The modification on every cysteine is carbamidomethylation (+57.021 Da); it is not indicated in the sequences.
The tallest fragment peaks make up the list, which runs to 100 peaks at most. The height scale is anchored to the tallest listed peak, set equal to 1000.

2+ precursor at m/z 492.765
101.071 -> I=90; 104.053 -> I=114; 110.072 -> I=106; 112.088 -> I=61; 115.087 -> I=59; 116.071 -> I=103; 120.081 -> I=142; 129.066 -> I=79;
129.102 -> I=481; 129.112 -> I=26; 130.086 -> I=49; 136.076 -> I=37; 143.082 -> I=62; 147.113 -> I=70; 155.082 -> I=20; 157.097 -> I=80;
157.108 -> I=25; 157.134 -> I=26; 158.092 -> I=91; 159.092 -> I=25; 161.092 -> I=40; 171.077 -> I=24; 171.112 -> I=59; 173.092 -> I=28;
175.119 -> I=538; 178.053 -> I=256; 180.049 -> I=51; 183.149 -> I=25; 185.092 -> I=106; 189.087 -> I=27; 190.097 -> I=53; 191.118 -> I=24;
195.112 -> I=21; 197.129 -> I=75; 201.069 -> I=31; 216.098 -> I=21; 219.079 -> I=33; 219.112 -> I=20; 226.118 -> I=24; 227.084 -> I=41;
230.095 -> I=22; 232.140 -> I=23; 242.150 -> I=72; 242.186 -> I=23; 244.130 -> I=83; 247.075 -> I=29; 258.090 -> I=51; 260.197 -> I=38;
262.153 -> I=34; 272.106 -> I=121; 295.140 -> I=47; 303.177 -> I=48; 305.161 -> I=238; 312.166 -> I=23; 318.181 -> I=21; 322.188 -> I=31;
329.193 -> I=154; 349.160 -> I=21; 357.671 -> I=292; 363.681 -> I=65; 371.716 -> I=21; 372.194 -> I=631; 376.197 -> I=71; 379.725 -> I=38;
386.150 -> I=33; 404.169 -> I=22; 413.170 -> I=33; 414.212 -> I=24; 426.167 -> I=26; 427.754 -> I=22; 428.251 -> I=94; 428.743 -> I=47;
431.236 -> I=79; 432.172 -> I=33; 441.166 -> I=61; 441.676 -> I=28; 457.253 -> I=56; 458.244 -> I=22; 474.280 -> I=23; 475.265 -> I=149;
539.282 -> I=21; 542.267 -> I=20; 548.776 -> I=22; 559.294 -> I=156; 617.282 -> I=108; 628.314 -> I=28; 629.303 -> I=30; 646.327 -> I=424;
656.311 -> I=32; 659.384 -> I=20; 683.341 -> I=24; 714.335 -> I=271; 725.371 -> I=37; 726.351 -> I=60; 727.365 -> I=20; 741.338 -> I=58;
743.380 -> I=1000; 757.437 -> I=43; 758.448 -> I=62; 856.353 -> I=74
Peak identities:
y1 +R	175.12
y2 +Q	303.18
y3 +Q	431.24
y4 +Q	559.29
y5 +S	646.33
y6 +P	743.38
y6++	372.19
b2 +GA	129.07
b3 +L	242.15
y1-H2O	157.11
y1-NH3	158.09
y3-NH3	414.21
y4-NH3	542.27
y5-H2O	628.31
y5-NH3	629.30
y6-H2O	725.37
y6-NH3	726.35
y6-NH3++	363.68
a2	101.07
PS-CO internal	157.10
PS internal	185.09
SQ internal	216.10
imm. R-NH3	112.09
imm. R	129.11
Sequences that fit: {"GALPSQQQR": "99%"}
PTMs: none
Chemical formula: C40H69N15O14
Intensity explained: 44%
Order not shown by the fragments: G1-A2

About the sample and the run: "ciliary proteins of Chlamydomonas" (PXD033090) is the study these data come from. The sample originates from Chlamydomonas reinhardtii. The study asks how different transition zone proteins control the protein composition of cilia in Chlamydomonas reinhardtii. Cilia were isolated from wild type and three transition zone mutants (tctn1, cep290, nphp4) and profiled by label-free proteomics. Sample details: strain: 21gr (CC-1690, mt+); genotype: wild type; material: cilia. Peptides were produced with trypsin as the protease. Acquisition details: instrument Q Exactive HF, fragmentation HCD.